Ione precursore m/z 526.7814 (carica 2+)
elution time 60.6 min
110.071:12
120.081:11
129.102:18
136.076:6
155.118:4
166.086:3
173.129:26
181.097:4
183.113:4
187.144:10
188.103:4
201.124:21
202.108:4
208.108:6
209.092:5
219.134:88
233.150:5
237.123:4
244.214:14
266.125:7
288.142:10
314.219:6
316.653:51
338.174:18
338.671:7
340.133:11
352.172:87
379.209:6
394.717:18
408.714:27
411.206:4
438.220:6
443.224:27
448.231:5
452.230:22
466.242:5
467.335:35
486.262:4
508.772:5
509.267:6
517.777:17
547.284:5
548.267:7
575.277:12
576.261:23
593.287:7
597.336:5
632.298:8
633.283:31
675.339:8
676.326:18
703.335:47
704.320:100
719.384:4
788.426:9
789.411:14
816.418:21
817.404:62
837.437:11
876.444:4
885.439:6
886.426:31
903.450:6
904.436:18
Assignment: QPMVHGALSL (probable, 90%)
PTMs: none
Formula: C46H77N13O13S
Monoisotopic mass: 1051.5485 Da
Mass error: -0.2 ppm
Matched intensity: 66%
Cleavages seen: 3 of 9
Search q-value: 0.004
Source protein: Tyrosine-protein phosphatase non-receptor type 23 (PTPN23, Q9H3S7)
Species: Homo sapiens
Measured neutral mass: 1051.548 Da
Ion assignments:
110.071: immonium H
201.124: y2-H2O
208.108: b2-H2O
209.092: b2-NH3
219.134: y2
266.125: int HGA
288.142: b5-H2O^2
316.653: b6-H2O^2
340.133: b3-NH3
352.172: b7-H2O^2
379.209: int HGAL
408.714: b8-H2O^2
438.220: b4-H2O
452.230: b9-H2O^2
517.777: precursor-H2O^2
575.277: b5-H2O
576.261: b5-NH3
593.287: b5
597.336: y6
632.298: b6-H2O
633.283: b6-NH3
703.335: b7-H2O
704.320: b7-NH3
816.418: b8-H2O
817.404: b8-NH3
903.450: b9-H2O
904.436: b9-NH3

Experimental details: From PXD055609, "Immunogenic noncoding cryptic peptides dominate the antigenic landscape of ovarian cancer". Species: Homo sapiens. Tumor tissue or ascites cells lysed in detergent buffer, precleared on Protein A-Sepharose, HLA class I-peptide complexes immunoaffinity-enriched, peptides eluted with 1% TFA and C18 stage-tip purified; LC-MS/MS on Orbitrap Eclipse, searched against RNA-seq-derived noncoding database. No protease digestion was performed before the peptides were measured. Fragmentation by HCD; spectra measured on Orbitrap Eclipse.